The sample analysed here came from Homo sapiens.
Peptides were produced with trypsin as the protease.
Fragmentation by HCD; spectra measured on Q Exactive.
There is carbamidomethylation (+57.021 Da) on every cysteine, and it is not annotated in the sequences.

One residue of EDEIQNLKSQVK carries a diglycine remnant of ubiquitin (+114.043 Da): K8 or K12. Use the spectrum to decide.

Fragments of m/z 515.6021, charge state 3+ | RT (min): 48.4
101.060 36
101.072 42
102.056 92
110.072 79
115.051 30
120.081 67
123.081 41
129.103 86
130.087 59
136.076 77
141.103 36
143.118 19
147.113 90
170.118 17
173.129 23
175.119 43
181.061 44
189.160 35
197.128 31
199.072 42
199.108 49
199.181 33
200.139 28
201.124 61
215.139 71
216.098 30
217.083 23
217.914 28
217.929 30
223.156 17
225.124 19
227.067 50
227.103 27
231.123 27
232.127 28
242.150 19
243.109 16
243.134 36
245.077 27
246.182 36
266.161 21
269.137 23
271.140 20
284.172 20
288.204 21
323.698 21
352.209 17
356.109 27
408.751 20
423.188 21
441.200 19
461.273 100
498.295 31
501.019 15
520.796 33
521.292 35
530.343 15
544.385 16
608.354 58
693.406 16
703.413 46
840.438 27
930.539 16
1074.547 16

site: K8 | peptide: EDEIQNLK[GG]SQVK. The assignment to K8 agrees with y1 at 147.113, y2 at 246.182 and y4 at 461.273, while the assignment to K12 does not.

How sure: 99%
Interpreted peaks: 147.113 y1; 246.182 y2; 461.273 y4; 703.413 y5; 352.209 y5++; 408.751 y6++; 930.539 y7; 245.077 b2; 129.103 y1-H2O; 130.087 y1-NH3; 520.796 y8-H2O++; 521.292 y8-NH3++; 227.067 b2-H2O; 356.109 b3-H2O; 102.056 a1; 217.083 a2; 101.072 immonium Q